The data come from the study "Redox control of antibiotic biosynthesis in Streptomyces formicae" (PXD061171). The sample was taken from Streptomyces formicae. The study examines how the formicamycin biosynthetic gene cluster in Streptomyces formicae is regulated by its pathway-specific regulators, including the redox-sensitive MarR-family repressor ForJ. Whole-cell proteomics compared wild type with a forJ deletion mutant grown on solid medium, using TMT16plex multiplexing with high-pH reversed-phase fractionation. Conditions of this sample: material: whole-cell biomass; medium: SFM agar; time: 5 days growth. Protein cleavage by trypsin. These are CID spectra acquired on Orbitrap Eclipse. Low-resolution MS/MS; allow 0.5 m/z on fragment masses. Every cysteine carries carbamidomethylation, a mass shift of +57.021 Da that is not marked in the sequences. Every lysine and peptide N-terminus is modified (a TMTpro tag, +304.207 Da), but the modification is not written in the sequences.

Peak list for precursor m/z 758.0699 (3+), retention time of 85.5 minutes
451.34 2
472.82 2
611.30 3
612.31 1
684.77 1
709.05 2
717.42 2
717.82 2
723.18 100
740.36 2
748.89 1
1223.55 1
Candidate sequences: {"FGTYFDGSMGAAALQK": "low, 60%"}
Peaks accounted for: 451.34: y(1)+ | 611.30: y(10)-NH3++